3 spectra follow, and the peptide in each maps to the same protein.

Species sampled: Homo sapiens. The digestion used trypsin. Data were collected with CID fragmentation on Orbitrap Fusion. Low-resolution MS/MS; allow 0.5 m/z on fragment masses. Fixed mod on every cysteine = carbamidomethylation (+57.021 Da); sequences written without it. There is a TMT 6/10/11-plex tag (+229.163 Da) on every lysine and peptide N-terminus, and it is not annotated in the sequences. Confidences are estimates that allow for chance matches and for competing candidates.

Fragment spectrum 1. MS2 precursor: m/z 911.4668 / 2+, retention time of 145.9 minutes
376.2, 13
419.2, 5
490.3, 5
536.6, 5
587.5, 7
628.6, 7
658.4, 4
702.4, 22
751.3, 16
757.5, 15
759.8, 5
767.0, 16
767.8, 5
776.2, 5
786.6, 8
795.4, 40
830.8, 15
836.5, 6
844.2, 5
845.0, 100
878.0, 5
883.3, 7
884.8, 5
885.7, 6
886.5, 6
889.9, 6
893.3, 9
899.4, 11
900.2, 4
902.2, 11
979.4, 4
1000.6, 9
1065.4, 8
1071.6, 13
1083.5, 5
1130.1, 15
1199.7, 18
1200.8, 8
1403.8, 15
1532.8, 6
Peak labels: b9 = 1199.7, y7 = 751.3, b11 = 1403.8, b5 = 757.5, b8 = 1071.6, prec-H2O(2+) = 902.2, b7 = 1000.6, b9 iso1 = 1200.8, y10 = 1065.4, b3 = 587.5, b6 = 886.5, b12 = 1532.8, y4 = 419.2, b4 = 658.4
Proposed peptides:
1. LLMAVENAQGFEGVD 0.99

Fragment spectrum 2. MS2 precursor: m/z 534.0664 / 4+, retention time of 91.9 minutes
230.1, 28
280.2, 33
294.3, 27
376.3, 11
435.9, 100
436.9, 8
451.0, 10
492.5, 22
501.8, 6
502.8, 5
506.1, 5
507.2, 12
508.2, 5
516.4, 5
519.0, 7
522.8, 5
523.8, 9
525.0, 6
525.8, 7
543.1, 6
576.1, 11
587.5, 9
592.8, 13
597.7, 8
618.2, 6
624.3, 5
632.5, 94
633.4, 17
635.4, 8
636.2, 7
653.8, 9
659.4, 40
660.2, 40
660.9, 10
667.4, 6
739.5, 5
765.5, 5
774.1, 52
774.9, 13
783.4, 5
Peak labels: b4(2+) = 435.9, y8(2+) = 632.5, y11(2+) = 774.1, b1(2+) = 294.3, b5(2+) = 492.5, y2 = 507.2, y7(2+) = 576.1, y1 = 376.3, b8(3+) = 451.0, b1 = 587.5, y4 = 783.4
Proposed peptides:
1. KPADIPNRFEMK 0.99

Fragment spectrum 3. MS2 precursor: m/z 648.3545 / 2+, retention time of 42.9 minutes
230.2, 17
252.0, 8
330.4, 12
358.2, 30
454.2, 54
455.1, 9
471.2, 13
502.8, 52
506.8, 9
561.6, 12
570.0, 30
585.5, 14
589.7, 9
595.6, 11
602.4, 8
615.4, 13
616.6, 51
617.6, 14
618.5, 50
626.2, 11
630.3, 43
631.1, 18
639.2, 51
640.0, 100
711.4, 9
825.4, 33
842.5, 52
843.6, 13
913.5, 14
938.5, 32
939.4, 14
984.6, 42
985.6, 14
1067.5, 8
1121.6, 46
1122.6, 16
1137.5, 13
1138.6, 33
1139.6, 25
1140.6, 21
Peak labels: y4 = 454.2, b5 = 842.5, prec-H2O(2+) = 639.2, b8 = 1121.6, b7 = 984.6, y7 = 825.4, y8 = 938.5, b1 = 358.2, b8 iso1 = 1122.6, b3 = 585.5, y8 iso1 = 939.4, b6 = 913.5, b7 iso1 = 985.6, b2 = 471.2, b5 iso1 = 843.6, a1 = 330.4, y4 iso1 = 455.1, y6 = 711.4
Proposed peptides:
1. QINQEAAHR 0.99

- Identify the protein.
  E3 ubiquitin-protein ligase NEDD4-like (NEDD4L, Q96PU5).

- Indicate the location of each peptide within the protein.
  QINQEAAHR (239-247), KPADIPNRFEMK (610-621), LLMAVENAQGFEGVD (961-975).

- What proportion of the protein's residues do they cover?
  The protein has 975 residues and they cover 36 of them (4%).